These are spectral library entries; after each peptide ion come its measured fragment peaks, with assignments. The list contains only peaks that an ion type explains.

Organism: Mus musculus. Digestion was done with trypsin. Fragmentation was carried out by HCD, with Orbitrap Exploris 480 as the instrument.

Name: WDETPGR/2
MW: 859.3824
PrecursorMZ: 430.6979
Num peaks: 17
112.087 54 imm. R-NH3
155.081 31 internal PG
158.093 68 y1-NH3
159.092 999 imm. W
175.119 294 y1
215.114 31 y2-NH3
232.141 46 y2
274.119 31 a2
302.115 50 b2
312.166 269 y3-NH3
329.193 518 y3
422.187 57 precursor-NH3^2
541.272 231 y5-H2O
559.283 605 y5
656.296 70 y6-H2O
657.289 29 y6-NH3
674.309 821 y6
Estimated probability: 99%

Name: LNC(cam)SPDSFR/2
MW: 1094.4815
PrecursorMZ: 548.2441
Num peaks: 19
120.081 216 imm. F
133.043 183 imm. C(cam)
158.092 72 y1-NH3
175.119 448 y1
200.139 100 a2
211.108 194 b2-NH3
228.134 260 b2
275.080 109 internal NC(cam)
311.152 95 y5^2
388.164 75 b3
409.219 436 y3
524.245 97 y4
604.275 97 y5-NH3
621.298 999 y5
708.329 580 y6
851.333 60 y7-NH3
868.361 680 y7
965.373 88 y8-NH3
982.397 208 y8
Estimated probability: 90%

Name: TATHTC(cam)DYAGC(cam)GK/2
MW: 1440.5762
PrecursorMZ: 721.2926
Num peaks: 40
110.071 961 imm. H
111.076 67 imm. H M+1
129.102 446 y1-H2O
130.086 198 y1-NH3
133.043 247 imm. C(cam)
136.076 78 imm. Y
145.098 247 a2
147.113 220 y1
173.092 417 b2
186.125 100 y2-H2O
204.134 600 y2
211.118 176 internal TH-CO
221.101 92 internal TH-H2O
239.114 547 internal TH
364.166 458 y3
383.206 177 a4
393.190 103 b4-H2O
411.201 260 b4
421.185 711 y4
492.225 424 y5
494.236 112 b5-H2O
512.246 131 b5
575.723 520 y10-H2O^2
584.728 736 y10^2
626.252 327 y11-H2O^2
635.251 339 y11^2
655.285 433 y6
670.767 119 y12^2
712.289 449 precursor-H2O^2
770.308 241 y7
787.301 269 b7
930.342 513 y8
950.362 130 b8
1021.402 147 b9
1031.390 999 y9
1060.418 88 b10-H2O
1078.434 130 b10
1150.442 71 y10-H2O
1168.450 254 y10
1269.499 151 y11
Estimated probability: 99%